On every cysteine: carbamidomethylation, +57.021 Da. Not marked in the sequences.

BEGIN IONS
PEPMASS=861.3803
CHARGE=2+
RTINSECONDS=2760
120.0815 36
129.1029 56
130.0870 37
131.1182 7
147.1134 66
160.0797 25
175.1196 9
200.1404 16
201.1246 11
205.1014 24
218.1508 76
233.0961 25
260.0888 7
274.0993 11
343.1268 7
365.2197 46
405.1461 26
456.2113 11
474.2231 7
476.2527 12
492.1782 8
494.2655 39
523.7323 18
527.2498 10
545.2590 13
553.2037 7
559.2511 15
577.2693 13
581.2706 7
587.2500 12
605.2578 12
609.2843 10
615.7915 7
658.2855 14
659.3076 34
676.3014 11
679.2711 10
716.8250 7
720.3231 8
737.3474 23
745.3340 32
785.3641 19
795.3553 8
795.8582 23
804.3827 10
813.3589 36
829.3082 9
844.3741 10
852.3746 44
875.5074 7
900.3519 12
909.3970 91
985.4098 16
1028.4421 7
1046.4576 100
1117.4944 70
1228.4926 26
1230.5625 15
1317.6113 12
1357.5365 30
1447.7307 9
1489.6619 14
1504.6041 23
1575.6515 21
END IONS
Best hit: MTGDSLAHGDQDEFAK (0.99)
Monoisotopic mass: 1720.7363 Da | Explained intensity: 87% | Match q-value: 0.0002 | Protein: Calponin-homology (CH) domain-containing protein (NEMVEDRAFT_v1g244220, A7SC03) | Precursor neutral mass: 1720.746 Da | Residues the ladder does not order: none
Peaks accounted for:
120.0815	immonium F
129.1029	y1-H2O
130.0870	y1-NH3
147.1134	y1
200.1404	y2-H2O
201.1246	y2-NH3
205.1014	a2
218.1508	y2
233.0961	b2
260.0888	int. GDS
365.2197	y3
405.1461	b4
476.2527	y4-H2O
492.1782	b5
494.2655	y4
523.7323	y9 2+
559.2511	y10 2+
577.2693	a6
587.2500	b6-H2O
605.2578	b6
609.2843	y5
615.7915	y11 2+
658.2855	b7-H2O
659.3076	y12 2+
676.3014	b7
679.2711	b13 2+
716.8250	y13 2+
720.3231	y6-NH3
737.3474	y6
745.3340	y14 2+
785.3641	a8
795.3553	b8-H2O
795.8582	y15 2+
813.3589	b8
852.3746	y7
909.3970	y8
985.4098	b10
1028.4421	y9-H2O
1046.4576	y9
1117.4944	y10
1228.4926	b12
1317.6113	y12
1357.5365	b13
1489.6619	y14
1504.6041	b14
1575.6515	b15

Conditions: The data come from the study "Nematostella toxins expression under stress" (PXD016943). This sample is of Nematostella vectensis origin. The study asks how abiotic stress affects venom (toxin) production in the sea anemone Nematostella vectensis from populations along a latitudinal cline. For proteomics, female polyps from a Massachusetts and a North Carolina population were exposed to a combined stress (heat, salinity, UV) or kept at control conditions, and their proteomes were compared by label-free quantification, with control and stress samples run in pairs and technical triplicates. Experimental condition: material: whole polyps (3 females pooled); strain: North Carolina population; treatment: control (20 °C, normal conditions). enzyme=trypsin. These are HCD spectra acquired on Q Exactive.